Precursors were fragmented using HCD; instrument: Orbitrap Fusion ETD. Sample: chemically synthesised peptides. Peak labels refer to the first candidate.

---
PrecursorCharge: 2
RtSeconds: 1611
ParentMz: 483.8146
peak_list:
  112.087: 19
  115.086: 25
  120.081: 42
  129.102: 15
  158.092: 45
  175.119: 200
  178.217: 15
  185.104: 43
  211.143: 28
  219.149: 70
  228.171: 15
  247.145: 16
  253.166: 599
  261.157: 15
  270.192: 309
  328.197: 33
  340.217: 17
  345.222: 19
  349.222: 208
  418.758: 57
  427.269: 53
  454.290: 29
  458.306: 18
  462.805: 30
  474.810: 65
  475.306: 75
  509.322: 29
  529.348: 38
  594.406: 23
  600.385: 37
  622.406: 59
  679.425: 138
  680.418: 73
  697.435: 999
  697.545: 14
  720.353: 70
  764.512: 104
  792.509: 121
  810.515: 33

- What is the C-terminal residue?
  That is arginine (R).

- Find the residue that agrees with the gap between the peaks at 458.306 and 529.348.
  Between the peaks lies a gap of 71.042, matching alanine (A), for which the residue mass is 71.037.

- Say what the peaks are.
  697.44 is y7, 253.17 is b2-NH3, 270.19 is b2, 349.22 is y7^2, 175.12 is y1, 679.43 is b7, 792.51 is b8, 764.51 is a8, 475.31 is precursor-NH3^2, 680.42 is y7-NH3, 474.81 is precursor-H2O^2, 622.41 is b6, 418.76 is y8-NH3^2, 427.27 is y8^2, 158.09 is y1-NH3, 529.35 is y5, 600.39 is y6, 328.20 is y3-NH3, 509.32 is b5, 594.41 is a6, 345.22 is y3, 112.09 is R-NH3 immonium, 458.31 is y4, 340.22 is b7^2

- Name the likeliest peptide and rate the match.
  LRPAALGLR [99%]